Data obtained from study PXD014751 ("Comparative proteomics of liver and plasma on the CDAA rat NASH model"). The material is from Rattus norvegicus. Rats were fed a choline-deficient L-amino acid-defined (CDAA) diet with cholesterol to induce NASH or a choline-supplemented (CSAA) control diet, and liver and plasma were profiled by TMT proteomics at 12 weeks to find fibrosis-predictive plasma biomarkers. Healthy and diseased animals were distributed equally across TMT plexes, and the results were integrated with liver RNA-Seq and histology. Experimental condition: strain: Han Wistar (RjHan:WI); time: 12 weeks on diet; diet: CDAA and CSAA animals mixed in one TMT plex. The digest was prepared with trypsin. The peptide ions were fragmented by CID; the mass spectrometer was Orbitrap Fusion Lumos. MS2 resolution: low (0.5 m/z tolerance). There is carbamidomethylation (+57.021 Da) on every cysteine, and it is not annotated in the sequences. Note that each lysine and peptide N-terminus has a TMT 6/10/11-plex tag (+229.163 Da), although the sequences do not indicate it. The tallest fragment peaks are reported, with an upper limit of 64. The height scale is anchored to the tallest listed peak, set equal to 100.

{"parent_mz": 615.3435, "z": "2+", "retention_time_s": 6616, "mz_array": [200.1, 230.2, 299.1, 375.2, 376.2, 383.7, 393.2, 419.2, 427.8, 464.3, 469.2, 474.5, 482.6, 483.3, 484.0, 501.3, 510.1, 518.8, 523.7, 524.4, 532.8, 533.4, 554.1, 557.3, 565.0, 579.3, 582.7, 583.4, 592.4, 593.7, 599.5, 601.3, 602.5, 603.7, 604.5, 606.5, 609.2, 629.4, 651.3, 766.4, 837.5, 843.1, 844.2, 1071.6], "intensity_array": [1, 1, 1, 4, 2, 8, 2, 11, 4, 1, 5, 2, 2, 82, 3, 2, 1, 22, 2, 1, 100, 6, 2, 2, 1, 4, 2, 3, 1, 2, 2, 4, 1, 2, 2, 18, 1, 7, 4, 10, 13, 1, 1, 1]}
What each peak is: y3-H2O (375.2), b5++ (383.7), b6++ (419.2), b3-H2O or b7++ (483.3), b3 (501.3), b8++ (532.8), y5-H2O (583.4), y5 (601.3), y5 13C (602.5), precursor-H2O++ (606.5), b4 (629.4), b5 (766.4), b6 (837.5)
Peptide: GTLQHAQVF, 99%
Chemical formula: C53[13C]4H89N14[15N]O15
Calculated monoisotopic mass: 1228.6767 Da
Protein: Cystathionine gamma-lyase (Cth, P18757)
Protein's organism: Rattus norvegicus
Peptide ends: one end was not made by the enzyme